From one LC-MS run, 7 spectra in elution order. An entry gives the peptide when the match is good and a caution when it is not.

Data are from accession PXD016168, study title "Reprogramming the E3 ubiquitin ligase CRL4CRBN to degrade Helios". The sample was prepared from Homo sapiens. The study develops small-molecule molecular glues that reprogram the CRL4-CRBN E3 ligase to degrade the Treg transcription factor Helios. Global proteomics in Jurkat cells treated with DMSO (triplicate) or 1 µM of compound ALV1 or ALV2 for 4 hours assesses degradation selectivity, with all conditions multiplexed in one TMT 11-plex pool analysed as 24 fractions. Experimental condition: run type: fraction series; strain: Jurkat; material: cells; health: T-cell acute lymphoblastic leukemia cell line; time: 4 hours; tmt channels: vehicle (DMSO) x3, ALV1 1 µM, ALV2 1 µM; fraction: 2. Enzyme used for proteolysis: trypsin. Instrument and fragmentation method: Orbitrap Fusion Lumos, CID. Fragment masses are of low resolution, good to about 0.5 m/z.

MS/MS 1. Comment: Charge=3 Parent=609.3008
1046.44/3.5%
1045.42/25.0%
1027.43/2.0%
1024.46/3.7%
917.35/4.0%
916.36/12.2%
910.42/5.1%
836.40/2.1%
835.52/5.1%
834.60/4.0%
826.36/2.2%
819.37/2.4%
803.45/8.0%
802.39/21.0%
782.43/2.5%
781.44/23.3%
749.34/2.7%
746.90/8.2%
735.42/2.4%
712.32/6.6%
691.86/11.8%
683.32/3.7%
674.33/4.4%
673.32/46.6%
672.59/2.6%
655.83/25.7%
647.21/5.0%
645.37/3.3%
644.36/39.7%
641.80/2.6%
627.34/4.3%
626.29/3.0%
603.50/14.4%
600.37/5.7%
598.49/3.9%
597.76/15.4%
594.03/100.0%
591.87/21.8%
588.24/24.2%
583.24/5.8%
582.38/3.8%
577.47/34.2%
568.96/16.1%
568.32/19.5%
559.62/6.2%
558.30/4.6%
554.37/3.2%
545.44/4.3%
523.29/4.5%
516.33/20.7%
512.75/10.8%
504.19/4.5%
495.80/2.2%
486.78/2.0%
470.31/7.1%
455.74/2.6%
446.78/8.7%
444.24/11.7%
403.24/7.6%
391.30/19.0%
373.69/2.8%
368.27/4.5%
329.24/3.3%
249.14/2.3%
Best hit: [+229.1629]-VDNDENEHQLS[+27.9949]LR
Certainty: 0.85
Competing matches: none found
PTMs: a TMT 6/10/11-plex tag on the N-terminus and formylation on S11
Mass error: +0.0 ppm
Taxon: Homo sapiens
Observed mass: 1824.881 Da
Annotated peaks:
m/z 329.24: b1
m/z 391.30: y6^2
m/z 403.24: y3
m/z 444.24: b2
m/z 446.78: y7-H2O^2
m/z 455.74: y7^2
m/z 512.75: y8^2
m/z 516.33: y4
m/z 523.29: b7^2
m/z 558.30: b3
m/z 568.32: y9-H2O^2
m/z 577.47: y9^2
m/z 591.87: b8^2
m/z 603.50: prec-H2O^3
m/z 627.34: y5-NH3
m/z 644.36: y5
m/z 655.83: b9^2
m/z 673.32: b4
m/z 674.33: b4 isotope
m/z 691.86: y11^2
m/z 712.32: b10^2
m/z 749.34: y12^2
m/z 781.44: y6
m/z 782.43: y6 isotope
m/z 802.39: b5
m/z 803.45: b5 isotope
m/z 826.36: b12^2
m/z 910.42: y7
m/z 916.36: b6
m/z 917.35: b6 isotope
m/z 1024.46: y8
m/z 1027.43: b7-H2O
m/z 1045.42: b7
m/z 1046.44: b7 isotope

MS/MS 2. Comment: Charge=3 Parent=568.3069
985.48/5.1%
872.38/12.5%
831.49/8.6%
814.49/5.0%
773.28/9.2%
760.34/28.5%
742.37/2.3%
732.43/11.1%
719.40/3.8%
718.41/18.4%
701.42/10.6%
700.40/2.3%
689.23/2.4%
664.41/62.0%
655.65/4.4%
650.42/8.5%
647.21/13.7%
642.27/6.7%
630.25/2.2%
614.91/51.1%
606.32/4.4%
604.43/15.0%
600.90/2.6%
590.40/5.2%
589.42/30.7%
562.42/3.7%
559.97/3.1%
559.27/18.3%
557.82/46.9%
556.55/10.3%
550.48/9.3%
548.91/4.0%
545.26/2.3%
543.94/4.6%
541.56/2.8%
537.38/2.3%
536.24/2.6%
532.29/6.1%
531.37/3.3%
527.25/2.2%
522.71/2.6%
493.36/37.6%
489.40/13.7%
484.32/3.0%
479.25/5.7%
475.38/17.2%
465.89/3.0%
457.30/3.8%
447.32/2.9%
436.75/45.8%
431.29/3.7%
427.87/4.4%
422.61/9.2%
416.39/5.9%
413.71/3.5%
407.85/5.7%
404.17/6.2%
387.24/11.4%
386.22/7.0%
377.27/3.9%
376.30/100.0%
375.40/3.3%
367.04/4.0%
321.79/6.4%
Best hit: [+229.1629]-HC[+57.0215]N[+0.9840]MVLENVK[+229.1629]
Certainty: 0.99
Competing matches: none found
PTMs: a TMT 6/10/11-plex tag on the N-terminus, carbamidomethylation on C2, deamidation on N3 and a TMT 6/10/11-plex tag on K10
Mass error: +2.4 ppm
Taxon: Homo sapiens
Observed mass: 1701.899 Da
Annotated peaks:
m/z 376.30: y1
m/z 377.27: y1 isotope
m/z 387.24: b4^2
m/z 416.39: y5^2
m/z 436.75: b5^2
m/z 465.89: y6^2
m/z 475.38: y2
m/z 493.36: b6^2
m/z 527.25: b2
m/z 531.37: y7^2
m/z 557.82: b7^2
m/z 589.42: y3
m/z 590.40: y3 isotope
m/z 614.91: b8^2
m/z 642.27: b3
m/z 664.41: b9^2
m/z 700.40: y4-H2O
m/z 701.42: y4-NH3
m/z 718.41: y4
m/z 719.40: y4 isotope
m/z 773.28: b4
m/z 831.49: y5
m/z 872.38: b5
m/z 985.48: b6

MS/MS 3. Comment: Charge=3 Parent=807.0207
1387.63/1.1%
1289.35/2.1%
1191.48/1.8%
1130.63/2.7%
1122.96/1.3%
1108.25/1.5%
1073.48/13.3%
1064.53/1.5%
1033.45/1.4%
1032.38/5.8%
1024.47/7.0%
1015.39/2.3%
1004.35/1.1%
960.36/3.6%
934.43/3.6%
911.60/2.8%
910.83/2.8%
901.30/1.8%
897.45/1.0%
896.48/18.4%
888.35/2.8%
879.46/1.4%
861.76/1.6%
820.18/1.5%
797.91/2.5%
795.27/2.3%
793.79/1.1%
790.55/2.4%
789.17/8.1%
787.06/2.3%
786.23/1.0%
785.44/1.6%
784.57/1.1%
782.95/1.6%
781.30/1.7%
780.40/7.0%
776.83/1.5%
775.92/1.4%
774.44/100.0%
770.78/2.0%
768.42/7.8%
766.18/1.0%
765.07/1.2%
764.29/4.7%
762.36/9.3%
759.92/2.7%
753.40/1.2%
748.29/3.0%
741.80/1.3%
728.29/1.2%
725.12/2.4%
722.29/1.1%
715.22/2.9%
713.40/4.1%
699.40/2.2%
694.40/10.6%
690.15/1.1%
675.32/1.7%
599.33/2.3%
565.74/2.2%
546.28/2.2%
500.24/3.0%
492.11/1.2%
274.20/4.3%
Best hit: [+229.1629]-C[+57.0215]SS[+79.9663]EQMPC[+57.0215]PHPAEVPEVR
Certainty: 0.60
Competing matches: [+229.1629]-C[+57.0215]S[+79.9663]SEQMPC[+57.0215]PHPAEVPEVR - 0.40
The site of the modification is ambiguous.
Taxon: Homo sapiens
Observed mass: 2418.040 Da
Annotated peaks, assuming the first:
m/z 274.20: y2
m/z 500.24: y4
m/z 546.28: b3-H3PO4
m/z 599.33: y5
m/z 675.32: b4-H3PO4
m/z 694.40: y12^2
m/z 713.40: b10-H3PO4^2
m/z 759.92: y13^2
m/z 774.44: prec-H3PO4^3
m/z 888.35: y15^2
m/z 896.48: y8
m/z 897.45: y8 isotope
m/z 910.83: b13^2
m/z 934.43: b6-H3PO4
m/z 1024.47: b16-H3PO4^2
m/z 1032.38: b6
m/z 1073.48: b16^2
m/z 1130.63: y10
m/z 1191.48: b8-H3PO4
m/z 1289.35: b8

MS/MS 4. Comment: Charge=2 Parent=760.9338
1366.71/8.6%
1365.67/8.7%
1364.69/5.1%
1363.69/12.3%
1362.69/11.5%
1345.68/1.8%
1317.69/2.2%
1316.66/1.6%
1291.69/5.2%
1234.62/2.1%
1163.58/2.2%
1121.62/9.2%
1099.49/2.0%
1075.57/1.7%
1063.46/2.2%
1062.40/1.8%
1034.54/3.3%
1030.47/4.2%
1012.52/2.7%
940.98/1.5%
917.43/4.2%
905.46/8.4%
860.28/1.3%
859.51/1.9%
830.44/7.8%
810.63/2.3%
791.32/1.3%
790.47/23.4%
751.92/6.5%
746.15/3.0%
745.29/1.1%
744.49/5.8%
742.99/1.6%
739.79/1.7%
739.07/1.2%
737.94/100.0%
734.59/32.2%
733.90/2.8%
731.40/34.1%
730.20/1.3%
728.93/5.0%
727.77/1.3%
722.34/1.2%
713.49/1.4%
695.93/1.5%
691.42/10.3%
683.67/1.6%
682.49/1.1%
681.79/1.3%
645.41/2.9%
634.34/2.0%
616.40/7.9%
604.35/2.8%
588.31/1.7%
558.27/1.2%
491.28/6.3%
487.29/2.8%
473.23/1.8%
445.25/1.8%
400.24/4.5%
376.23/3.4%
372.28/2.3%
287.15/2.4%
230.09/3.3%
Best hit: [+229.1629]-GLSEDVSIS[+27.9949]K[+229.1629]
Certainty: 0.90
Competing matches: none found
PTMs: a TMT 6/10/11-plex tag on the N-terminus, formylation on S9 and a TMT 6/10/11-plex tag on K10
Mass error: +2.0 ppm
Taxon: Homo sapiens
Observed mass: 1519.853 Da
Annotated peaks:
m/z 287.15: b1
m/z 372.28: a2
m/z 376.23: y1
m/z 400.24: b2
m/z 487.29: b3
m/z 491.28: y2
m/z 604.35: y3
m/z 616.40: b4
m/z 691.42: y4
m/z 731.40: b5
m/z 751.92: prec-H2O^2
m/z 790.47: y5
m/z 791.32: y5 isotope
m/z 830.44: b6
m/z 905.46: y6
m/z 917.43: b7
m/z 1012.52: b8-H2O
m/z 1030.47: b8
m/z 1034.54: y7
m/z 1121.62: y8
m/z 1234.62: y9

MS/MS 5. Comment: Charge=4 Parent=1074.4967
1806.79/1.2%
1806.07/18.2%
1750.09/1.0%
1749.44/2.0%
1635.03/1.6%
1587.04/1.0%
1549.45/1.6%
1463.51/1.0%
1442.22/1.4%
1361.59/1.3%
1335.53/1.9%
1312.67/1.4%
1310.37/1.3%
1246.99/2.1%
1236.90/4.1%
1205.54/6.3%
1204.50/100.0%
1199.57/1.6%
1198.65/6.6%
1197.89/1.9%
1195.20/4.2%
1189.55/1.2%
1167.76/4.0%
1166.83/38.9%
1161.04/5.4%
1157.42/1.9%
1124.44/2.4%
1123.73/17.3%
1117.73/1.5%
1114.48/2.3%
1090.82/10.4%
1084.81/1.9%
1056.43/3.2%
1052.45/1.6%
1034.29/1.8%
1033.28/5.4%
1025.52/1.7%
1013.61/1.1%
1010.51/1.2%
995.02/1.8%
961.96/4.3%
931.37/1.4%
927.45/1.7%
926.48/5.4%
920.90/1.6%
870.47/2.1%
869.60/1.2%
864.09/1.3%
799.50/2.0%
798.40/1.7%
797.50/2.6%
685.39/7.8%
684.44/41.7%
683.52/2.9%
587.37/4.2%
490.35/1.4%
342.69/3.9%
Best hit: [+229.1629]-NGENTAN[+0.9840]GEENGAHTIANNHTDMMEVDGDVEIPPNK[+229.1629] selected as M+1
Certainty: 0.60
Competing matches: [+229.1629]-N[+0.9840]GENTANGEENGAHTIANNHTDMMEVDGDVEIPPNK[+229.1629] selected as M+1 - 0.20; [+229.1629]-NGENTANGEEN[+0.9840]GAHTIANNHTDMMEVDGDVEIPPNK[+229.1629] selected as M+1 - 0.05
Taxon: Homo sapiens
Observed mass: 4293.958 Da (M+1 peak)
Annotated peaks, assuming the first:
m/z 342.69: y4^2
m/z 587.37: y3
m/z 684.44: y4
m/z 685.39: y4 isotope
m/z 797.50: y5
m/z 799.50: b6-NH3
m/z 926.48: y6
m/z 927.45: y6 isotope
m/z 961.96: b25^3
m/z 1033.28: b27^3
m/z 1090.82: b29^3
m/z 1123.73: b30^3 or y8-NH3
m/z 1166.83: b31^3
m/z 1204.50: b32^3
m/z 1246.99: b22^2
m/z 1806.07: b32^2

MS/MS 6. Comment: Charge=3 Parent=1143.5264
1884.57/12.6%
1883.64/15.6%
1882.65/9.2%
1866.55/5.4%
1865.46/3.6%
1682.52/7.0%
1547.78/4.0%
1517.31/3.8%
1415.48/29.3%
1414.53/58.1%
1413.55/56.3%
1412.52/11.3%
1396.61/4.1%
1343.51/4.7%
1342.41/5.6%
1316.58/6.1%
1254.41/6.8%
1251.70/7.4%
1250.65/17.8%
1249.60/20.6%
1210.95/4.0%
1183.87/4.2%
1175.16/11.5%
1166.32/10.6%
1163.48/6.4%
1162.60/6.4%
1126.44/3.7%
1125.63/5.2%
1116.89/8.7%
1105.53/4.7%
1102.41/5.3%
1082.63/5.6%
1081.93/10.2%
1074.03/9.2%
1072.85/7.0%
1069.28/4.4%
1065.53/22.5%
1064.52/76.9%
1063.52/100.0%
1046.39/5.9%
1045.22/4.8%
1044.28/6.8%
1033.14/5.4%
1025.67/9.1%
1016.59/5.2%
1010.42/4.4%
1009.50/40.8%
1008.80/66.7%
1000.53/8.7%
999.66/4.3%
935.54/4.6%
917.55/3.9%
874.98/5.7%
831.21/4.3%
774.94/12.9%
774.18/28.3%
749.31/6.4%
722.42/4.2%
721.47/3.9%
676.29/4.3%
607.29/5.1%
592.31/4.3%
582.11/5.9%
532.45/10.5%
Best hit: [+229.1629]-S[+79.9663]PISDNSGC[+57.0215]DAPGNSNPSLSVPSSAESEK[+229.1629]
Certainty: 0.65
Competing matches: [+229.1629]-SPIS[+79.9663]DNSGC[+57.0215]DAPGNSNPSLSVPSSAESEK[+229.1629] - 0.15; [+229.1629]-SPISDNS[+79.9663]GC[+57.0215]DAPGNSNPSLSVPSSAESEK[+229.1629] - 0.05
The site of the modification is ambiguous.
Taxon: Homo sapiens
Observed mass: 3427.557 Da
Annotated peaks, assuming the first:
m/z 532.45: y8^2
m/z 592.31: y3
m/z 607.29: b3
m/z 676.29: b4-H2O
m/z 721.47: y4
m/z 774.18: y13^2
m/z 831.21: y14^2
m/z 999.66: y18-H2O^2
m/z 1008.80: y18^2
m/z 1044.28: y19^2
m/z 1063.52: y8
m/z 1064.52: y8 isotope
m/z 1081.93: b19-H2O^2 or b19-NH3^2
m/z 1162.60: y9
m/z 1249.60: y10
m/z 1250.65: y10 isotope
m/z 1342.41: b10
m/z 1343.51: b10 isotope
m/z 1396.61: b11-NH3
m/z 1412.52: b12-H3PO4
m/z 1413.55: b11
m/z 1414.53: b11 isotope
m/z 1882.65: b16

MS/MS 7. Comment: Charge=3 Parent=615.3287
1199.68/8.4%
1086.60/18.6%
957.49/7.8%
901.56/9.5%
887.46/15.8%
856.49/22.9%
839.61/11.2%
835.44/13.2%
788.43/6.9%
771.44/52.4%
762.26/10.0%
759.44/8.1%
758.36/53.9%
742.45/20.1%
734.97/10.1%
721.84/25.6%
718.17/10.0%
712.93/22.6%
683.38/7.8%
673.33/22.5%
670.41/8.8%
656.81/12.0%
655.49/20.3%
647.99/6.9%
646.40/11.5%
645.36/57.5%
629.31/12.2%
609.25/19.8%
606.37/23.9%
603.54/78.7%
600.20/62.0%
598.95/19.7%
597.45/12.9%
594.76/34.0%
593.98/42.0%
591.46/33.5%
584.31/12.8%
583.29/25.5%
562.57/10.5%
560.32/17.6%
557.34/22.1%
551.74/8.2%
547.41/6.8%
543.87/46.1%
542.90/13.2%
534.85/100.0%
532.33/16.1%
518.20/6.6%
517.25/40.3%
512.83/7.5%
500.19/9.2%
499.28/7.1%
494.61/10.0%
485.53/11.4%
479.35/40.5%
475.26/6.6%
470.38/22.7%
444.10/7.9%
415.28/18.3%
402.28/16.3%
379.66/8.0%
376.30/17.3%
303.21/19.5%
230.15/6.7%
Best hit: [+229.1629]-NLGS[+27.9949]INTELQDVQR
Certainty: 0.80
Competing matches: none found
Observed mass: 1842.964 Da
Annotated peaks:
m/z 303.21: y2
m/z 379.66: y6^2
m/z 402.28: y3
m/z 444.10: y7^2
m/z 470.38: b7-H2O^2
m/z 479.35: b7^2
m/z 499.28: y4-H2O
m/z 517.25: y4
m/z 518.20: y4 isotope
m/z 534.85: b8-H2O^2
m/z 542.90: y9-H2O^2
m/z 543.87: b8^2
m/z 551.74: y9^2
m/z 591.46: b9-H2O^2
m/z 600.20: b9^2
m/z 629.31: b4
m/z 645.36: y5
m/z 646.40: y5 isotope
m/z 655.49: b10-H2O^2
m/z 656.81: y11-H2O^2
m/z 712.93: b11-H2O^2
m/z 721.84: b11^2
m/z 742.45: b5
m/z 758.36: y6
m/z 759.44: y6 isotope
m/z 771.44: b12^2
m/z 835.44: b13^2
m/z 856.49: b6
m/z 887.46: y7
m/z 957.49: b7
m/z 1086.60: b8
m/z 1199.68: b9